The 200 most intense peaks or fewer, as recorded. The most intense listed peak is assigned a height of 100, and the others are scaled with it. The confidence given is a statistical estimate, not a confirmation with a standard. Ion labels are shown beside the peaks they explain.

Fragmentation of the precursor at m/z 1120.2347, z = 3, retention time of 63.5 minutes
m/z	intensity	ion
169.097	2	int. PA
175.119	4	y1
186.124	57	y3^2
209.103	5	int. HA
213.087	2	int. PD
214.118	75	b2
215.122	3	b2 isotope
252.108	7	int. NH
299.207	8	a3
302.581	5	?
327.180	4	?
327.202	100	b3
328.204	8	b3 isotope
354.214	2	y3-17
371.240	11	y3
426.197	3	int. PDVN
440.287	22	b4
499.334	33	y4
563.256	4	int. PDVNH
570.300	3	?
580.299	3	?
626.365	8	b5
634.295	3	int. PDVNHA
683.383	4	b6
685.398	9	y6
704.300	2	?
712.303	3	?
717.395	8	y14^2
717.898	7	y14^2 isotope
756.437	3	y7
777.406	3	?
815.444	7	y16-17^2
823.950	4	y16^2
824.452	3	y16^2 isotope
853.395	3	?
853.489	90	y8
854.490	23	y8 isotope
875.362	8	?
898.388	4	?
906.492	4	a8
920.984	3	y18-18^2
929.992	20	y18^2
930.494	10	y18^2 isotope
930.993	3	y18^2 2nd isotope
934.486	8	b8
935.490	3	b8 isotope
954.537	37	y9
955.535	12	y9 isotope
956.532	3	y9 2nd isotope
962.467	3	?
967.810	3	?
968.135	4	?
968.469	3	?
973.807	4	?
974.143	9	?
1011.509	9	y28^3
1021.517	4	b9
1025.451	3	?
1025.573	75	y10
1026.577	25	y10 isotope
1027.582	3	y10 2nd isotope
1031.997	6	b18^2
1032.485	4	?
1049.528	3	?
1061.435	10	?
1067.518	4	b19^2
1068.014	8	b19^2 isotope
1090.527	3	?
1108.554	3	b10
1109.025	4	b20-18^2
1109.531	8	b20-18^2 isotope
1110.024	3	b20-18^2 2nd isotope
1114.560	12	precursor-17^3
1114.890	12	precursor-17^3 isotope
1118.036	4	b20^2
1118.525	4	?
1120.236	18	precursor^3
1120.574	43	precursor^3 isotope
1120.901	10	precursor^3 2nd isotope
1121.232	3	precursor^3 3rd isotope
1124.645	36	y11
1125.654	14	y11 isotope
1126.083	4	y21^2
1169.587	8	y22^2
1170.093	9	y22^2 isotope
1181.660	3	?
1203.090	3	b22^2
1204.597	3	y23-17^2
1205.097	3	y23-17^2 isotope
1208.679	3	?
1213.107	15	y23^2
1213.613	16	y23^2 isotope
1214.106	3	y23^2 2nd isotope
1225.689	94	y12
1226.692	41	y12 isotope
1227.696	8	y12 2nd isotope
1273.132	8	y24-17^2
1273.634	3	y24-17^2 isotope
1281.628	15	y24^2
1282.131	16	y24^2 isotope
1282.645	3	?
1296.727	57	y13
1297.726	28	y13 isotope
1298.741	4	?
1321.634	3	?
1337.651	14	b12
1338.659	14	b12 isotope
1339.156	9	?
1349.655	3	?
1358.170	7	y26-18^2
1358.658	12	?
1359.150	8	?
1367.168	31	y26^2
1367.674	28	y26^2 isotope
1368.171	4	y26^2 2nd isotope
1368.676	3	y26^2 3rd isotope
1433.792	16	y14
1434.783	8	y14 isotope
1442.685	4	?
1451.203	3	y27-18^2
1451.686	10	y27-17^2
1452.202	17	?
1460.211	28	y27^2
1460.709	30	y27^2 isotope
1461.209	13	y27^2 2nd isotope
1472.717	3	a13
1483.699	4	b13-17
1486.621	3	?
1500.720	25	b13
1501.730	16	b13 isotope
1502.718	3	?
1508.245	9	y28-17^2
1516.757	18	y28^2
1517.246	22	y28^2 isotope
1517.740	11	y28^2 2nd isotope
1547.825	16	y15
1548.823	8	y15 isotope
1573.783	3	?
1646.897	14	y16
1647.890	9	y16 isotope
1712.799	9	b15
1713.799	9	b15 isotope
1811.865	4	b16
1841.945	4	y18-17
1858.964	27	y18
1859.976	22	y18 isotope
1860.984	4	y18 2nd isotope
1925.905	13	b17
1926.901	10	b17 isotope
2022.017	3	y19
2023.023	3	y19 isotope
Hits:
1) NVIIWGNHSSTQYPDVNHATVATPAGEKPVR - secure, 99%
PTMs: none | Error: -0.9 ppm | Intensity explained: 91% | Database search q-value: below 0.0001

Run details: Origin (species): Cajanus cajan. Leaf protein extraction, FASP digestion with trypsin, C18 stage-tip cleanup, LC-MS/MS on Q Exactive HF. For digestion, trypsin was used. Spectra from Q Exactive HF.